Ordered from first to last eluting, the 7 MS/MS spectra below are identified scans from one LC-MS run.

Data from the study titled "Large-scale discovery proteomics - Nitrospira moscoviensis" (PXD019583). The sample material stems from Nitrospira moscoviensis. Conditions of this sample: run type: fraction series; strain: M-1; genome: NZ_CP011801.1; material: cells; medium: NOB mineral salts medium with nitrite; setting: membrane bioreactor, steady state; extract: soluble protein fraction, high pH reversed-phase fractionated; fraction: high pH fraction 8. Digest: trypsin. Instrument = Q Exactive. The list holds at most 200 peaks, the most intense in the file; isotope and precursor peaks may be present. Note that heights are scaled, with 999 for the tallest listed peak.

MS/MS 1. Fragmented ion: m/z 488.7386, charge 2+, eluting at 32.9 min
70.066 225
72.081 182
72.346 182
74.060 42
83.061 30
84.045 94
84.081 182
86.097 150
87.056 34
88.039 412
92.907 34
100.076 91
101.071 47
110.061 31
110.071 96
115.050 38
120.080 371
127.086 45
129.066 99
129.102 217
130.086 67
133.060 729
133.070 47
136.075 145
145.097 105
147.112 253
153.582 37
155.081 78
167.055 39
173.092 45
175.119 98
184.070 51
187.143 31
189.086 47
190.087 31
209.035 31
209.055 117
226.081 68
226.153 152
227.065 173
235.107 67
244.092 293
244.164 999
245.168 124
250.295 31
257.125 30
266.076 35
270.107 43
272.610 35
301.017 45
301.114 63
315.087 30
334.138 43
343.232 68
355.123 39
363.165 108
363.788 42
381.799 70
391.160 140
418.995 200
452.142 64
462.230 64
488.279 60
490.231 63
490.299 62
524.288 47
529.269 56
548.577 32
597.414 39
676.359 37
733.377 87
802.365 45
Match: DQGADFVPK
Reliability: high, 99%
Error: -3.6 ppm; Bonds covered: 5 of 8; Precursor neutral mass: 975.463 Da
Peak annotations:
y2: 244.164
a1: 88.039
imm(F): 120.080
b2: 244.092
y1: 147.112
imm(P): 70.066
y1-H2O: 129.102
imm(V): 72.081
imm(K-NH3): 84.081
b2-NH3: 227.065
y2-H2O: 226.153
int. GADF: 391.160
y2 M+1: 245.168
int. GA: 129.066
imm(Q-NH3): 84.045
y7: 733.377
b2-H2O: 226.081
y3: 343.232
y1-NH3: 130.086
b3: 301.114
imm(Q): 101.071
int. ADF: 334.138
b4-NH3: 355.123
y6: 676.359
int. QGA: 257.125

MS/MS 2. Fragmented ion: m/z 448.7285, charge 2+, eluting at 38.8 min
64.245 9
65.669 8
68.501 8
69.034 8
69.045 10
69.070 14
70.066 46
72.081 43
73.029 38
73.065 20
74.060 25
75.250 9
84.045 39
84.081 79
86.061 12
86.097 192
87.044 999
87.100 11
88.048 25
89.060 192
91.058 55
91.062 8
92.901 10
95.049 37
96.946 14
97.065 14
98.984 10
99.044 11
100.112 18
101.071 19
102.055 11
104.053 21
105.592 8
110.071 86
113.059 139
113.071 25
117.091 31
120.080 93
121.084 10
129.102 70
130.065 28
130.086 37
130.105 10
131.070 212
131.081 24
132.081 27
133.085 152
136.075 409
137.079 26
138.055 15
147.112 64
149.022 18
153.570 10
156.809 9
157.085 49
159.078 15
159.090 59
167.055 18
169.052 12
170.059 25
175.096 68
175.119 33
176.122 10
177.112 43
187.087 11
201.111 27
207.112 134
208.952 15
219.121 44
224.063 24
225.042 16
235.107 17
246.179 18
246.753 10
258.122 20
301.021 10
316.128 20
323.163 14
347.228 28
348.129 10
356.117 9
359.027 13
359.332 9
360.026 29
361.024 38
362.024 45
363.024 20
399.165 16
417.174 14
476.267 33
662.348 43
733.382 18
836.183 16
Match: YAWETVK
Reliability: high, 99%
Error: -1.7 ppm; Bonds covered: 6 of 6; Precursor neutral mass: 895.442 Da
Peak annotations:
imm(Y): 136.075
a2: 207.112
imm(K-NH3): 84.081
y1-H2O: 129.102
y1: 147.112
imm(W): 159.090
imm(V): 72.081
y5: 662.348
imm(E-H2O): 84.045
y1-NH3: 130.086
y4: 476.267
y3: 347.228
imm(Y) M+1: 137.079
imm(T): 74.060
y2: 246.179
y6: 733.382
b2: 235.107
int. WET-H2O: 399.165
y5-NH3++: 323.163
int. WET: 417.174
imm(E): 102.055
y1-H2O M+1: 130.105

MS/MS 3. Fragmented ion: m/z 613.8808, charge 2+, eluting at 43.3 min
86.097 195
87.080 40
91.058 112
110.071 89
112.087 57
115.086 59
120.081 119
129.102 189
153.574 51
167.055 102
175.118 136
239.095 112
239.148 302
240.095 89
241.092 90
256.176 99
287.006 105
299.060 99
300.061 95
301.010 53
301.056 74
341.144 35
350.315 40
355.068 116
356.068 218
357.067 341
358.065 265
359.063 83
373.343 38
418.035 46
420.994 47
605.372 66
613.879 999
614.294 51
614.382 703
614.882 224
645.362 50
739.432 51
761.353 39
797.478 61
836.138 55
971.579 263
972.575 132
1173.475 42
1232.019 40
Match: VRPSVVTILSR
Reliability: fairly high, 90%
Error: -2.9 ppm; Bonds covered: 3 of 10; Precursor neutral mass: 1225.747 Da
Peak annotations:
parent++: 613.879
parent++ M+1: 614.382
b2-NH3: 239.148
y9: 971.579
parent++ M+2: 614.882
imm(L/I): 86.097
y1: 175.118
y9 M+1: 972.575
b2: 256.176
parent-NH3++: 605.372
imm(R-NH3): 112.087
b7: 739.432

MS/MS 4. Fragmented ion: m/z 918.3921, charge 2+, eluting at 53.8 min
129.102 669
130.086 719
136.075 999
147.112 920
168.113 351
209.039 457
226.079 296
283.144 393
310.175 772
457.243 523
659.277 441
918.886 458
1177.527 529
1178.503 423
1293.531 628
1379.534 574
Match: FTTGHDFTDNQDFYK
Reliability: fairly high, 90%
Error: -5.6 ppm; Bonds covered: 4 of 14; Precursor neutral mass: 1834.770 Da
Peak annotations:
imm(Y): 136.075
y1: 147.112
y2: 310.175
y1-NH3: 130.086
y1-H2O: 129.102
b12: 1379.534
y9: 1177.527
y3: 457.243
b6: 659.277

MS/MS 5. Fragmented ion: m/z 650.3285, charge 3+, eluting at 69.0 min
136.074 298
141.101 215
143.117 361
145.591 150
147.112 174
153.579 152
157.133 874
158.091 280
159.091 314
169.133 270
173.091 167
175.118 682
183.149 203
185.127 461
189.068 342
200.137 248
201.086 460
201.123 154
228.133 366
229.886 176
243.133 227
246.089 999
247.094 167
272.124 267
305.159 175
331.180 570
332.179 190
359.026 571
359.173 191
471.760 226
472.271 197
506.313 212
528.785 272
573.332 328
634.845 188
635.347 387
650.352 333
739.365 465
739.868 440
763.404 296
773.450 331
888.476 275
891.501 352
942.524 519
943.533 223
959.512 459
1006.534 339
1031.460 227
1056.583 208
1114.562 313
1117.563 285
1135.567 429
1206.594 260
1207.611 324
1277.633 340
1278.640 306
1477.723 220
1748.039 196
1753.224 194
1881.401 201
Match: MGGIIAEAAEDKQEALFR
Reliability: high, 99%
Error: -4.5 ppm; Bonds covered: 12 of 17; Precursor neutral mass: 1947.964 Da
Peak annotations:
b3: 246.089
y1: 175.118
a4: 331.180
y13++: 739.365
y13++ M+1: 739.868
y9: 1135.567
y5: 635.347
int. GGI: 228.133
y7: 891.501
b2: 189.068
y11: 1277.633
y8: 1006.534
y11 M+1: 1278.640
y6: 763.404
y9-H2O: 1117.563
y1-NH3: 158.091
int. AEA: 272.124
y10: 1206.594
y13: 1477.723
b4: 359.173
y2-NH3: 305.159
b3 M+1: 247.094

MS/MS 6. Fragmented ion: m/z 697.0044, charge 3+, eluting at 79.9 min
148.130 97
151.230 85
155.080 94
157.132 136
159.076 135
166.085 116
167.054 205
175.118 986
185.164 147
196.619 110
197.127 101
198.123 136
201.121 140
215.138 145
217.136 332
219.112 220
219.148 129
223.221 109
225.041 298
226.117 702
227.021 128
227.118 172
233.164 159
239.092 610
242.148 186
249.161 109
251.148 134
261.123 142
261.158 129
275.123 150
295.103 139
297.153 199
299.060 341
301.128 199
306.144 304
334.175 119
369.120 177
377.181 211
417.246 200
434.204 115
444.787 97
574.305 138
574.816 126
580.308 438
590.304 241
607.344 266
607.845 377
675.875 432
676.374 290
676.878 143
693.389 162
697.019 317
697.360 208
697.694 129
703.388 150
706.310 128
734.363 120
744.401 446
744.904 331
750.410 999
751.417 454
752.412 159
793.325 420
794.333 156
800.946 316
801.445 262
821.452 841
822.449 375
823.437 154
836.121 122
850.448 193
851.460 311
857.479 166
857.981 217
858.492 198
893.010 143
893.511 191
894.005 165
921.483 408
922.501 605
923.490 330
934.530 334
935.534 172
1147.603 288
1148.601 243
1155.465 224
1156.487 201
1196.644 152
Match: YHTGGGYGFSGALAGLYLER
Reliability: fairly high, 90%
Error: -7.2 ppm; Bonds covered: 9 of 19; Precursor neutral mass: 2087.991 Da
Peak annotations:
y6: 750.410
y1: 175.118
y7: 821.452
y6 M+1: 751.417
y4: 580.308
b8: 793.325
y7 M+1: 822.449
y8: 934.530
b12: 1155.465
y3: 417.246
b2: 301.128
int. GAL: 242.148
y8 M+1: 935.534
y5: 693.389
b8 M+1: 794.333
int. GLY: 334.175

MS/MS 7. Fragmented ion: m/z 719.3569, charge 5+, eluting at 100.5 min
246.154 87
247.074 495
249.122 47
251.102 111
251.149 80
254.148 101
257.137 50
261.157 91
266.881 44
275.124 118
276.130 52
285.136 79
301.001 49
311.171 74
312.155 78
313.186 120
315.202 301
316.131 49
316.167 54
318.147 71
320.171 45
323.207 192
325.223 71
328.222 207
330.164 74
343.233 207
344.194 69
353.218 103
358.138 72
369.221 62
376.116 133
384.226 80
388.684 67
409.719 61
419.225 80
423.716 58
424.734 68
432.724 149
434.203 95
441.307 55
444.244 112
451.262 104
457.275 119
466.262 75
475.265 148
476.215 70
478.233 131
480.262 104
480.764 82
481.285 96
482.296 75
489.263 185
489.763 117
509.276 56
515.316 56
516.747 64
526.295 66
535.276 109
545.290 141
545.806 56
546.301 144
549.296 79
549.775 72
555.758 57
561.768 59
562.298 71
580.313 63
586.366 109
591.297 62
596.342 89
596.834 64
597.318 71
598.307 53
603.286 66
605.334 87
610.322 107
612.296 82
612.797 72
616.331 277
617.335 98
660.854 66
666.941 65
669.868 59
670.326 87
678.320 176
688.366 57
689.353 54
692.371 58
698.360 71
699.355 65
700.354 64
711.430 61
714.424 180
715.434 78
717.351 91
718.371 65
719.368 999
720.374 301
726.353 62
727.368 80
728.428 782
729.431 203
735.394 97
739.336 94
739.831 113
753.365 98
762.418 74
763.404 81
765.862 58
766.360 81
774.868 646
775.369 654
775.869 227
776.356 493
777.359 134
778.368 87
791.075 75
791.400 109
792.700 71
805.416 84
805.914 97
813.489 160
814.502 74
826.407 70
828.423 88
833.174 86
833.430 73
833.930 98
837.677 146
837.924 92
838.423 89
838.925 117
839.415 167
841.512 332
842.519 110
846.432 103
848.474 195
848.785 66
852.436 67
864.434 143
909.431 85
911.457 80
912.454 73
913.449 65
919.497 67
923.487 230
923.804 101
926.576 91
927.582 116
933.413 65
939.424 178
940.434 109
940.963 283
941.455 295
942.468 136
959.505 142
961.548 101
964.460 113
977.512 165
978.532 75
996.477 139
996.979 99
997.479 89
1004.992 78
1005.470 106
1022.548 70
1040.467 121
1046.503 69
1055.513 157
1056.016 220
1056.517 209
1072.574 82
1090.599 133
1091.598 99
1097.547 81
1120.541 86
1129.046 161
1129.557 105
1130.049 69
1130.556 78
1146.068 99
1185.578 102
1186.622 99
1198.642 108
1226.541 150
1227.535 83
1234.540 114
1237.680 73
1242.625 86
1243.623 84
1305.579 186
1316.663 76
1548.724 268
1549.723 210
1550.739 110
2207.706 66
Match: DMESLIHHFIIFTQGFKPPKGETYC(cam)ATEAPK
Reliability: high, 99%
Error: -1.4 ppm; Bonds covered: 18 of 30; Precursor neutral mass: 3591.748 Da
Peak annotations:
y14++ M+1: 775.369
y14++: 774.868
b2: 247.074
y7: 776.356
y3: 315.202
y17++: 940.963
y6: 616.331
y14: 1548.724
y14++ M+2: 775.869
y19++ M+1: 1056.016
y14 M+1: 1549.723
y19++ M+2: 1056.517
int. KPP: 323.207
y8: 939.424
y20++: 1129.046
y19++: 1055.513
y11: 1226.541
y5: 545.290
y18-NH3++: 996.477
y7 M+1: 777.359
b3: 376.116
y9: 1040.467
y15++: 838.925
y4: 444.244
y14 M+2: 1550.739
y8 M+1: 940.434
int. IHHF: 535.276
y20++ M+1: 1129.557
int. SLIH: 451.262
y21++: 1185.578
y18-NH3++ M+1: 996.979
y6 M+1: 617.335
int. FTQG: 434.203
y18-NH3++ M+2: 997.479
y22+++: 828.423
y7 M+2: 778.368
y18+++: 670.326
y20-NH3++: 1120.541
y11 M+1: 1227.535
b10++: 612.296
y14-NH3++: 766.360
y20++ M+3: 1130.556
int. ESL-H2O: 312.155
y18++: 1004.992
int. ESL: 330.164
b10++ M+1: 612.797
y19-H2O++: 1046.503
y20++ M+2: 1130.049
y7++: 388.684
b10-H2O++: 603.286
y14-H2O++: 765.862
b9++: 555.758